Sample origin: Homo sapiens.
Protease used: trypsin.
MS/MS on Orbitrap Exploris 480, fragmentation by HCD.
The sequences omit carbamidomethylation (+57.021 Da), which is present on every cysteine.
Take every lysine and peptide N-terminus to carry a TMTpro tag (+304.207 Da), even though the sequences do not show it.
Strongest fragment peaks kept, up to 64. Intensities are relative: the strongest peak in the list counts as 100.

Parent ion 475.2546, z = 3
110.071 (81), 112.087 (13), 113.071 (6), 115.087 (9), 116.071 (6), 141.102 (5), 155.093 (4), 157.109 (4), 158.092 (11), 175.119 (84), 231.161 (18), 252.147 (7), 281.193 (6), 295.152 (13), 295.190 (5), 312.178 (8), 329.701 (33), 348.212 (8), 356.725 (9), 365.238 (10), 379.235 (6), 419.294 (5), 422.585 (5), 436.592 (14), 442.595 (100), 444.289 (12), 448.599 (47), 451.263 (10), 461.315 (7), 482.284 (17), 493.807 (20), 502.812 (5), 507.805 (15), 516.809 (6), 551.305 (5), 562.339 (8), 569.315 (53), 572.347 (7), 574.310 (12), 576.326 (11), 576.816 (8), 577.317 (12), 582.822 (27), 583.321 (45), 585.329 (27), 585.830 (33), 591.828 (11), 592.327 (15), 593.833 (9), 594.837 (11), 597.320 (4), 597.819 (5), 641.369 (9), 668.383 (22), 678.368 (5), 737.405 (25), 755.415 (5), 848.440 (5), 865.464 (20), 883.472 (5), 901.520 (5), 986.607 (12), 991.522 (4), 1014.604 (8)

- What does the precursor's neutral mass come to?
  A neutral mass of 1422.742 Da follows from (m/z − 1.00728) × 3.

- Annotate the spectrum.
  175.119: y(1) +R; 312.178: y(2) +H; 482.284: y(4) +GL; 569.315: y(5) +S; 668.383: y(6) +V; 461.315: b(1) +R; 231.161: b(1)^2+; 295.190: b(2)^2+ +Q; 157.109: y(1)-18; 158.092: y(1)-17; 295.152: y(2)-17; 551.305: y(5)-18; 737.405: y(7)-98; 865.464: y(8)-98; 572.347: b(2)-17; 329.701: b(3)-98^2+; 379.235: b(4)-98^2+; 901.520: b(6)-98; 451.263: b(6)-98^2+; 1014.604: b(7)-98; 507.805: b(7)-98^2+; 442.595: p-98^3+; 110.071: immonium H; 112.087: immonium R-17

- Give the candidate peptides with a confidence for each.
  * RQS(+79.97)VSGLHR, very strong, 99%